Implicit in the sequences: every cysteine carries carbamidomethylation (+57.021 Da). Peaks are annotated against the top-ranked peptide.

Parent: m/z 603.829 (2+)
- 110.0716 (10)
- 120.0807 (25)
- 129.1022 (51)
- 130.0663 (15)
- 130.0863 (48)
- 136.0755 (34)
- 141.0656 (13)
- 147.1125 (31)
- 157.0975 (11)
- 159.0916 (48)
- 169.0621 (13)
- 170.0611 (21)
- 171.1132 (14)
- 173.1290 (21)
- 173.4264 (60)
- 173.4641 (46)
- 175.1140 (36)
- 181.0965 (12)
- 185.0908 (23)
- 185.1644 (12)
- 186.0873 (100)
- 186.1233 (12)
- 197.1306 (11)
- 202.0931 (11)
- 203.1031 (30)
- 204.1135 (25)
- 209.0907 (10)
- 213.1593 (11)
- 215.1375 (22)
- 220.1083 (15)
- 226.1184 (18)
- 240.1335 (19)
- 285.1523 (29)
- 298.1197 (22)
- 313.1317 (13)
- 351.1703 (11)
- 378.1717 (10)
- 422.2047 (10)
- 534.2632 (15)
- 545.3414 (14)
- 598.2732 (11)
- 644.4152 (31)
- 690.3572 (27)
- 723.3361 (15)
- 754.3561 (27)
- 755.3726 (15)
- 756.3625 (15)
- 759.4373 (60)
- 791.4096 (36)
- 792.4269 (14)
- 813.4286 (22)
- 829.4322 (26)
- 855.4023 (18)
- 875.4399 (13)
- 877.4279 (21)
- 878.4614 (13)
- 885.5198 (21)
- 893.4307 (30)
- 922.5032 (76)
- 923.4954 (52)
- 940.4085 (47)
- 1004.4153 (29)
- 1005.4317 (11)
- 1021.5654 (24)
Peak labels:
- imm. Y, 136.0755
- b2-17, 169.0621
- b2, 186.0873
- b3, 285.1523
- y4, 545.3414
- y5, 644.4152
- y6, 759.4373
- y7, 922.5032
- y8, 1021.5654
Proposed peptide: ANVYDVLKER (98%)
Mods: none
Theoretical neutral mass: 1205.6404 Da
Source protein: Tyrosine--tRNA ligase (tyrS, Q8RH57)
Organism: Fusobacterium nucleatum
Neutral mass: 1205.643 Da
Residues whose order the peaks leave open: A1-N2, L7-R10

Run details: Derived from Fusobacterium nucleatum subsp. nucleatum ATCC 23726. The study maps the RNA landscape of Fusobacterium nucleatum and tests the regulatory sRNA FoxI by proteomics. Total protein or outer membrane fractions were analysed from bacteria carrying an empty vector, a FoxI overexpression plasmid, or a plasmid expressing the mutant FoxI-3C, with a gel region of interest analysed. The sample: strain: ATCC 23726. The enzyme used for digestion was trypsin. Spectra from Orbitrap Fusion, fragmentation method HCD.